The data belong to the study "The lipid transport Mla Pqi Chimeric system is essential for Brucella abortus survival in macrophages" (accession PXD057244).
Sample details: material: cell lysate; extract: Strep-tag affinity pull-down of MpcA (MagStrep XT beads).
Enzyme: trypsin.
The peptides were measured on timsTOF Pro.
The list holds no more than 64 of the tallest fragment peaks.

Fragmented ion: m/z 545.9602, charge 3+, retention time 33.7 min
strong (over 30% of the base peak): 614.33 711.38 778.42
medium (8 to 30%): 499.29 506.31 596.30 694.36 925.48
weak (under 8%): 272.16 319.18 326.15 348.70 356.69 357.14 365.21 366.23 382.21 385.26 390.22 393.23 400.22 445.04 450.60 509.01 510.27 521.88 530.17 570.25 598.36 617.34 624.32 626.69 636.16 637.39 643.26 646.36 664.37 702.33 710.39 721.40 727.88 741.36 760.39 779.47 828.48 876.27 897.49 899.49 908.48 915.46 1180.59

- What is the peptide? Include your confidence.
  ALAHITGGGFPDNIPR
P(correct): 0.99

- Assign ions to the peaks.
  711.38 → y6
614.33 → y5
778.42 → b9
506.31 → b5
925.48 → b10
499.29 → y4
694.36 → y6-NH3
385.26 → y3
915.46 → y8
646.36 → b7-H2O
393.23 → b4
664.37 → b7
897.49 → a10
721.40 → b8

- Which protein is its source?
  Phosphoribosylformylglycinamidine cyclo-ligase (purM, Q57E30), residues 254 to 269.

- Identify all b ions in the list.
  b4, b5, b7, b8, b9 and b10.